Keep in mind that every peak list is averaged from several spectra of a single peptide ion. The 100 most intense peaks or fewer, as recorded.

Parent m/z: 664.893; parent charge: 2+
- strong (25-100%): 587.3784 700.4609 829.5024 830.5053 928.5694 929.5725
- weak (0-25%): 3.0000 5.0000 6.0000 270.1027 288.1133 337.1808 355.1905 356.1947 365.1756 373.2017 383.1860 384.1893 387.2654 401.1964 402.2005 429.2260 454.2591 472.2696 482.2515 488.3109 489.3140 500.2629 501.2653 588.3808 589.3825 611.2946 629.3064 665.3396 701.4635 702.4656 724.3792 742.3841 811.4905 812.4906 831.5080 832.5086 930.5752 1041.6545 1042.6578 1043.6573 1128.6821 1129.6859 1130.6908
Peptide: EASLVEIVTVIR
Confidence: 99%
Also possible: none
Theoretical neutral mass: 1327.7711 Da; Bonds covered: 8 of 11
Fragment assignments: 270.1027 [b3-H2O], 288.1133 [b3], 373.2017 [a4], 383.1860 [b4-H2O], 384.1893 [b4-H2O 13C], 387.2654 [y3], 401.1964 [b4], 402.2005 [b4 13C], 429.2260 [int SLVE], 472.2696 [a5], 482.2515 [b5-H2O], 488.3109 [y4], 489.3140 [y4 13C], 500.2629 [b5], 501.2653 [b5 13C], 587.3784 [y5], 588.3808 [y5 13C], 589.3825 [y5 13C2], 611.2946 [b6-H2O], 629.3064 [b6], 700.4609 [y6], 701.4635 [y6 13C], 702.4656 [y6 13C2], 724.3792 [b7-H2O], 742.3841 [b7], 811.4905 [y7-H2O], 812.4906 [y7-H2O 13C], 829.5024 [y7], 830.5053 [y7 13C], 831.5080 [y7 13C2], 832.5086 [y7 13C3], 928.5694 [y8], 929.5725 [y8 13C], 930.5752 [y8 13C2], 1041.6545 [y9], 1042.6578 [y9 13C], 1043.6573 [y9 13C2], 1128.6821 [y10], 1129.6859 [y10 13C], 1130.6908 [y10 13C2]

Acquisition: The sample comes from Zea mays. The peptide ions were fragmented by CID.